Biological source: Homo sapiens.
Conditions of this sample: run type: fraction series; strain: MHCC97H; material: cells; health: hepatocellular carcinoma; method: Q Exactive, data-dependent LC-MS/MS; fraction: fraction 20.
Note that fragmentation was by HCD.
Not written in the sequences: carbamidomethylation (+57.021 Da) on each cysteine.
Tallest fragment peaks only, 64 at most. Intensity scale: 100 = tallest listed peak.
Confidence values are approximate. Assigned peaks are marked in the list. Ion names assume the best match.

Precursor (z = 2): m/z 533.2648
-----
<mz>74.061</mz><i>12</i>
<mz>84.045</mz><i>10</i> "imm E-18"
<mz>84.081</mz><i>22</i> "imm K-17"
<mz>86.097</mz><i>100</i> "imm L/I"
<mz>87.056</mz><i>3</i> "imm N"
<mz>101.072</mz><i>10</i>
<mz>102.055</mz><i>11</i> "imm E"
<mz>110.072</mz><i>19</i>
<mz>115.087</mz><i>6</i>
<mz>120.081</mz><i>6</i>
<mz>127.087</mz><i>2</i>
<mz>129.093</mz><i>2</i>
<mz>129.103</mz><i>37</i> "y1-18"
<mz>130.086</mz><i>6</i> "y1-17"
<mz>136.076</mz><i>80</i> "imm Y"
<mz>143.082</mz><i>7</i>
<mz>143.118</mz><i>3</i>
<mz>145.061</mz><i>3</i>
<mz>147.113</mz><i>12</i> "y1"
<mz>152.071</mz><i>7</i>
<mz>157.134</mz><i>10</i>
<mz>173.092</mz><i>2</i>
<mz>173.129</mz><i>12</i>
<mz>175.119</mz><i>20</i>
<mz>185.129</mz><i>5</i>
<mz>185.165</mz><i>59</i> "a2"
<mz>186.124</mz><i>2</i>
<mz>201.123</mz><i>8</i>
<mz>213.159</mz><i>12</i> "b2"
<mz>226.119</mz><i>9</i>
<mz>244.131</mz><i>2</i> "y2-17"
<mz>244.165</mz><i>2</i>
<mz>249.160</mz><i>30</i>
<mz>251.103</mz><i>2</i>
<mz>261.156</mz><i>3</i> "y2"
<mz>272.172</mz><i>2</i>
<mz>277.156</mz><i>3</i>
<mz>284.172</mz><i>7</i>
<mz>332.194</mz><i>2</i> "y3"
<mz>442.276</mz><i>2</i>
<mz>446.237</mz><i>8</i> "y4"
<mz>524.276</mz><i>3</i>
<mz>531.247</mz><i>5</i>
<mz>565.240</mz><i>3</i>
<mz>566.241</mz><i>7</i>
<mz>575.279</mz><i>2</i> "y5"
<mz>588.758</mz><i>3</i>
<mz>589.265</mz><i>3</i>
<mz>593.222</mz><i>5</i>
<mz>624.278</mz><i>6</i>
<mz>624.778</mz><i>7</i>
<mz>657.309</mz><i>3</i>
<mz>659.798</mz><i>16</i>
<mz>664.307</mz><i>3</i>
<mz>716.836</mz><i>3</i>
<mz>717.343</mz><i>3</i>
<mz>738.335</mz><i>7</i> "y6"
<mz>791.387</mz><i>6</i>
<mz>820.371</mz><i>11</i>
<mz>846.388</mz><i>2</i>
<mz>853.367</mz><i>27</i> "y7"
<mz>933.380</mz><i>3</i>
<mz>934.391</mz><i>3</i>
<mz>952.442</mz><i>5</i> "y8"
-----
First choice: LVDYENANK
ID confidence: 99%
Elemental formula: C46H72N12O17
Precursor mass error: +1.1 ppm
Matched intensity: 58%
Bonds covered: 8 of 8
Protein: Sorting nexin-6 (SNX6, Q9UNH7)
Protein positions: 317-325
Stretches of unproven order: none